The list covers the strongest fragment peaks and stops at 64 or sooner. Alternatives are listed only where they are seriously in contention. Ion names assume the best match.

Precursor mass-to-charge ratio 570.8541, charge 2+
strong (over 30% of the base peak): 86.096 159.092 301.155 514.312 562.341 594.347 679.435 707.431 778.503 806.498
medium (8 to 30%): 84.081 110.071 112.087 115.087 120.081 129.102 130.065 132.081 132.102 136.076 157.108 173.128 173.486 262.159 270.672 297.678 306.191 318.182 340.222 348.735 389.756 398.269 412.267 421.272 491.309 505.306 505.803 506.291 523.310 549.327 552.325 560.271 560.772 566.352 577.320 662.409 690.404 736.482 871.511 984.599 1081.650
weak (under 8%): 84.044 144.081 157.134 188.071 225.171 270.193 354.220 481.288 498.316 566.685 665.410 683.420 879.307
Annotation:
- y1, 132.102
- y2, 318.182
- y7, 871.511
- y8, 984.599
- b2, 270.193
- b4^2, 270.672
- b5^2, 306.191
- b7^2, 412.267
- b8^2, 505.306
- b4-NH3, 523.310
- b4-NH3^2, 262.159
- b5-NH3, 594.347
- b5-NH3^2, 297.678
- b6-NH3, 707.431
- b6-NH3^2, 354.220
- b7-NH3, 806.498
- prec-NH3^2, 562.341
- imm. L/I, 86.096
- imm. R-NH3, 112.087
- imm. W, 159.092
- b8^2+i, 505.803
Peptide: RLNRAIVWL
Posterior probability: 0.99
Not ruled out: none found
Mods: none | Elemental formula: C53H89N17O11 | Theoretical neutral mass: 1139.6927 Da | Error: +0.8 ppm | Bonds covered: 6 of 8 | From protein: Nck-associated protein 1-like (NCKAP1L, P55160) | Protein positions: 716-724 | Species: Homo sapiens

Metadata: Source species: Homo sapiens. Sample details: run type: fraction series; strain: SK-N-MC expressing HLA-A*02:01; material: cells; health: Ewing sarcoma; treatment: interferon gamma; dose: 100 IU/mL; time: 24 h; extract: HLA class I peptides (bb7.2 immunoprecipitation); fraction: 1. The peptides were measured without protease digestion. Acquisition details: instrument Orbitrap Fusion, fragmentation HCD.